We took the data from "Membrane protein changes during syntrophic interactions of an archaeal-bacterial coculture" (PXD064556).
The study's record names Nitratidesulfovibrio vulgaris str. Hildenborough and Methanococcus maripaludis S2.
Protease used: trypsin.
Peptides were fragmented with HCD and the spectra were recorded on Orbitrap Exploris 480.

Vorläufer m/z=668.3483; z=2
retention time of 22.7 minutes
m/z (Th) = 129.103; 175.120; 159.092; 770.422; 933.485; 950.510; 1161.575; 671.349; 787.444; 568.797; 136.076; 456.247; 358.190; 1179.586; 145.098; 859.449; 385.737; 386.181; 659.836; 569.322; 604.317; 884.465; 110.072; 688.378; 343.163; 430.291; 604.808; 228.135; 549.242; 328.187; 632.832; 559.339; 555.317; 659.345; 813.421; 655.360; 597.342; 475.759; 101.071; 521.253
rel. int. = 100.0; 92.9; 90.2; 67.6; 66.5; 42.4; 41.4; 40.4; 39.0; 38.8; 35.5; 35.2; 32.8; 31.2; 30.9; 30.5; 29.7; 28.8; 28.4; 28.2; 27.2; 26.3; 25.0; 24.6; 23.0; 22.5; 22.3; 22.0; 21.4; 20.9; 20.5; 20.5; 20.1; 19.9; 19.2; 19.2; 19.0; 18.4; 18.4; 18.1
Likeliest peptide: AGAWYVEEVRR
Certainty: near certain
Not ruled out: none in contention
Mods: none
Precursor error: +6.7 ppm
Cleavages seen: 9 of 10
Protein's organism: Nitratidesulfovibrio vulgaris
Annotated peaks:
101.071: a2
136.076: imm(Y)
159.092: imm(W)
175.120: y1
358.190: a4
386.181: b4
430.291: y3
475.759: y7++
521.253: a5
549.242: b5
559.339: y4
568.797: y8++
604.317: y9++
632.832: y10++
659.345: prec-H2O++
659.836: prec-NH3++
671.349: y5-NH3
688.378: y5
770.422: y6-NH3
787.444: y6
933.485: y7-NH3
950.510: y7
1161.575: b10